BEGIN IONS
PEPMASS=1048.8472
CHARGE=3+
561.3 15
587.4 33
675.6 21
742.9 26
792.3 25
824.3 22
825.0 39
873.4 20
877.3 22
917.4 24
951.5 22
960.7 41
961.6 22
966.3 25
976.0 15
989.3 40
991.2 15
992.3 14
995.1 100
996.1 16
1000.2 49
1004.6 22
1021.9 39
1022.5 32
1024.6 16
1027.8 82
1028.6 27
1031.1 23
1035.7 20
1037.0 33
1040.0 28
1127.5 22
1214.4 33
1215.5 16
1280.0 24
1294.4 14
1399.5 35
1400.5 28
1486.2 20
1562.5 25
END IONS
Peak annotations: nothing assigned
Peptide candidates: unidentified

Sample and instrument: Derived from Homo sapiens. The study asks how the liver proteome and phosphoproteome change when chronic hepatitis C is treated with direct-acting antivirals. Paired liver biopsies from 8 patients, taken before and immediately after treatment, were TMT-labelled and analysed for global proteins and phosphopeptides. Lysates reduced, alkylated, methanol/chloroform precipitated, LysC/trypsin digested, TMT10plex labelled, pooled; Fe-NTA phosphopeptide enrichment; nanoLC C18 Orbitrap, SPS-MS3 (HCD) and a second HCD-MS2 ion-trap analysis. The sample: material: liver biopsy; clinical group: chronic hepatitis C virus infection; treatment: before and after direct-acting antiviral therapy mixed in TMT plex. What were the spectra measured on? Orbitrap Fusion. Fragment tolerance: 0.5 m/z.